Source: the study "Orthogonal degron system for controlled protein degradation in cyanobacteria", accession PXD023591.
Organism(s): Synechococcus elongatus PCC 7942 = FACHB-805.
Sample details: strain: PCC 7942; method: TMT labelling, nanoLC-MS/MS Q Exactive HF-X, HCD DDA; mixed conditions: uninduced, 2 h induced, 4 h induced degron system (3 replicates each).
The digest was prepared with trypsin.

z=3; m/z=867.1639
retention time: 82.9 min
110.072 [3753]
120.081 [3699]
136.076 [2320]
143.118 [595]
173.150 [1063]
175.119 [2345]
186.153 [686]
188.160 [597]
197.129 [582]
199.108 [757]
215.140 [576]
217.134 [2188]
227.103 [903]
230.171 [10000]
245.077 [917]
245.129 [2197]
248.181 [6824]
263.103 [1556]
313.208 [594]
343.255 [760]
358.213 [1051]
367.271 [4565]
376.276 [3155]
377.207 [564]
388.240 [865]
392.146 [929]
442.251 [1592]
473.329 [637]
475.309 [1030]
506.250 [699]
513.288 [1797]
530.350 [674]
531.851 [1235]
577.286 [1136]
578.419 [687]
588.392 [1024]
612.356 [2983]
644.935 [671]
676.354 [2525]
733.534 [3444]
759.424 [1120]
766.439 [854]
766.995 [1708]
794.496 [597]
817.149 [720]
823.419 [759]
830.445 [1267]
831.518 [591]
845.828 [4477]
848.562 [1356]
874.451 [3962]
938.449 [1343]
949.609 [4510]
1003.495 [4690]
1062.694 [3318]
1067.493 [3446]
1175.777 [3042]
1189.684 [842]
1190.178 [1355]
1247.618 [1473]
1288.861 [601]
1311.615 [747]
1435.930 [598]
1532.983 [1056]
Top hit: [TMT6plex]-M[Oxidation]EAVFDEPFILITDK[TMT6plex]K[TMT6plex] (prob. 0.99)
Elemental formula: C112[13C]12H198N21[15N]3O33S | Theoretical neutral mass: 2598.4587 Da | Cleavages seen: 15 of 15 | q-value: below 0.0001 | Precursor neutral mass: 2598.470 Da | Order not fixed by the main ion series: none
Interpreted peaks: 376.276: y1; 733.534: y2; 367.271: y2++; 848.562: y3; 949.609: y4; 475.309: y4++; 1062.694: y5; 531.851: y5++; 1175.777: y6; 588.392: y6++; 1288.861: y7; 644.935: y7++; 1435.930: y8; 1532.983: y9; 766.995: y9++; 831.518: y10++; 377.207: b1; 506.250: b2; 577.286: b3; 676.354: b4; 823.419: b5; 938.449: b6; 1067.493: b7; 1311.615: b9; 442.251: b2-CH4SO; 513.288: b3-CH4SO; 612.356: b4-CH4SO; 759.424: b5-CH4SO; 874.451: b6-CH4SO; 1003.495: b7-CH4SO; 1247.618: b9-CH4SO; 845.828: precursor-CH4SO+++; 358.213: PFI internal; 392.146: FDE internal; 120.081: F immonium; 230.171: tag ion